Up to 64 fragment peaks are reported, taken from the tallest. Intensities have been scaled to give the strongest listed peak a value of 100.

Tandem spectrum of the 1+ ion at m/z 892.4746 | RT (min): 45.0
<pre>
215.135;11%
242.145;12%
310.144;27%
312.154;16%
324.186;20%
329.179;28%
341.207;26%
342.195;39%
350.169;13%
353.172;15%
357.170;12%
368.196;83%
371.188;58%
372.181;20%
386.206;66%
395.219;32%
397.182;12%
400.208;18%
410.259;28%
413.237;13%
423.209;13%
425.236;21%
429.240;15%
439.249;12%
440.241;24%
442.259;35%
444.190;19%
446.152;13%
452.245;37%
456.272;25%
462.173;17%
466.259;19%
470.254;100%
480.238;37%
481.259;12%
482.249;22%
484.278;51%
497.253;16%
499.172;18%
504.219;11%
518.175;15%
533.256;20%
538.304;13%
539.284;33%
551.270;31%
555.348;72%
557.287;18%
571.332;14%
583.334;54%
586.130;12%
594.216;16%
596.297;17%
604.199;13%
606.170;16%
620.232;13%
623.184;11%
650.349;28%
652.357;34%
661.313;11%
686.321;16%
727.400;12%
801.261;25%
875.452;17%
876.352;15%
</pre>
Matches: {"ELVAGISGF": "secure, 99%"}
PTMs: none; Error: -3.2 ppm; Bonds covered: 6 of 8; Protein match: Tetraspanin-7 (TSPAN7, P41732); Protein positions: 102-110; Neutral mass: 891.467 Da; Order not fixed by the main ion series: E1-L2, S7-G8
What each peak is:
- 470.254: b5
- 555.348: a6
- 583.334: b6
- 342.195: b3
- 480.238: y5
- 452.245: b5-H2O
- 442.259: a5
- 652.357: b7-H2O
- 395.219: b4-H2O
- 551.270: y6
- 650.349: y7
- 329.179: internal AGIS
- 310.144: y3
- 533.256: y6-H2O
- 875.452: p-NH3
- 413.237: b4
- 423.209: y4
- 727.400: b8
- 242.145: internal AGI
- 215.135: a2

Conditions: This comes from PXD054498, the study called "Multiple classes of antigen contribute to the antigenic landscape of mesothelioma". The analysed material came from Homo sapiens. Sample details: material: pleural effusion cells; clinical group: epithelioid malignant pleural mesothelioma; extract: HLA class I peptides (W6/32 immunoprecipitation). No protease step here; the peptides were measured undigested. Acquisition instrument: Bruker Daltonics timsTOF series.